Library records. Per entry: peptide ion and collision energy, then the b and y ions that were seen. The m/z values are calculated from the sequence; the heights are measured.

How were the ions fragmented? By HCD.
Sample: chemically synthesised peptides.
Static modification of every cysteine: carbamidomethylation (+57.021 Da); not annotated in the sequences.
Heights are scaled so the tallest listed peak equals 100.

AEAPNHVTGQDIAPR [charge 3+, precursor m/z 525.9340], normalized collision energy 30
175.119 7 y1
201.087 100 b2
272.124 11 b3
272.172 16 y2
343.209 32 y3
456.293 35 y4
503.241 1 b10++
547.291 22 y10++
571.320 32 y5
604.313 13 y11++
652.839 47 y12++
688.357 97 y13++
699.378 5 y6
719.347 2 b7
752.879 10 y14++
756.400 19 y7
857.448 59 y8
877.416 2 b9
956.516 20 y9
1093.575 7 y10
1120.502 5 b11
1207.618 4 y11

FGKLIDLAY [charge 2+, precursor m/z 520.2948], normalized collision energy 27
182.081 100 y1
205.097 1 b2
253.118 33 y2
333.192 3 b3
337.697 2 b6++
366.202 2 y3
394.239 11 b7++
429.758 10 b8++
446.276 5 b4
481.229 2 y4
559.360 14 b5
674.387 20 b6
787.471 49 b7
835.492 2 y7
858.508 85 b8
892.514 3 y8

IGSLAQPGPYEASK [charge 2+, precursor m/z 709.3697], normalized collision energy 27
171.113 2 b2
234.145 2 y2
258.145 10 b3
305.182 3 y3
371.229 3 b4
424.711 2 y8++
434.225 1 y4
442.266 5 b5
570.325 11 b6
694.341 4 y6
751.362 6 y7
848.415 100 y8
976.473 8 y9
1047.510 18 y10
1160.595 2 y11
1247.627 1 y12
1304.648 3 y13

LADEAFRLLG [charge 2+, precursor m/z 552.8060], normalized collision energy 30
185.128 47 b2
189.123 7 y2
300.155 20 b3
302.207 2 y3
402.206 15 b7++
429.198 5 b4
458.309 11 y4
458.748 7 b8++
460.745 1 y8++
500.235 2 b5
605.377 33 y5
676.414 41 y6
803.405 15 b7
805.457 29 y7
916.489 23 b8
920.484 100 y8
991.521 40 y9

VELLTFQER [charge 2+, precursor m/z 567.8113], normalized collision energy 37
175.119 22 y1
229.118 100 b2
304.162 6 y2
342.202 16 b3
432.220 8 y3
579.289 25 y4
680.336 84 y5
793.420 59 y6
906.504 65 y7
1035.547 14 y8

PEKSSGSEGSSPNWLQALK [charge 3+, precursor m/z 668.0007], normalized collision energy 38
147.113 71 y1
227.103 56 b2
260.197 40 y2
331.234 53 y3
355.198 32 b3
401.682 3 b8++
430.193 14 b9++
459.293 68 y4
473.709 4 b10++
485.279 55 y8++
517.225 3 b11++
572.377 91 y5
586.283 13 b6
665.344 4 y12++
673.315 23 b7
758.456 80 y6
802.358 16 b8
859.379 20 b9
872.499 71 y7
946.411 13 b10
969.552 100 y8
1033.443 19 b11
1056.584 13 y9
1143.616 4 y10
1200.637 10 y11
1244.539 7 b13